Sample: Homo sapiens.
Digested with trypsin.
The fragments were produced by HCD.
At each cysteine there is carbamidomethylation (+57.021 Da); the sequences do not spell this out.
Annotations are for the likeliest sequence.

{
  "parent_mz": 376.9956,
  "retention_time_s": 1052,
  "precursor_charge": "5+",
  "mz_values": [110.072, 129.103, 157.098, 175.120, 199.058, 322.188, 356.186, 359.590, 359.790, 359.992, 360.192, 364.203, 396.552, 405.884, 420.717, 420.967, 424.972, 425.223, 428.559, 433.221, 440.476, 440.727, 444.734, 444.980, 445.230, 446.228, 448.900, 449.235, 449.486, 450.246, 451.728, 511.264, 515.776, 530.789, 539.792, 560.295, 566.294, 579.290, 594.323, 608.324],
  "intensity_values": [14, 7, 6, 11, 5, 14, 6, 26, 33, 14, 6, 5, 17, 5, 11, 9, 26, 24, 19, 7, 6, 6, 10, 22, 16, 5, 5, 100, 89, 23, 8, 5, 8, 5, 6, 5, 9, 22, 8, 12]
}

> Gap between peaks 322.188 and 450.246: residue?
Difference 128.058, in line with glutamine (Q) (residue mass 128.059).

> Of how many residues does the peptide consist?
The peptide is 15 residues long.

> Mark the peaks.
y14⁵⁺+i at 359.790, y14⁵⁺ at 359.590, y3 at 450.246, y4 at 579.290, y10³⁺ at 428.559, y14⁵⁺+2i at 359.992, y2 at 322.188, immonium H at 110.072, y1 at 175.120, y13³⁺ at 566.294, y7²⁺ at 451.728, y3-NH3 at 433.221, b9²⁺ at 539.792, a2 at 157.098, y14⁵⁺+3i at 360.192, b9-H2O²⁺ at 530.789, PQRE internal at 511.264

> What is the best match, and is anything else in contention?
SPQREPQRVSHEQFR
Confidence: very strong, 99%
Close rivals: none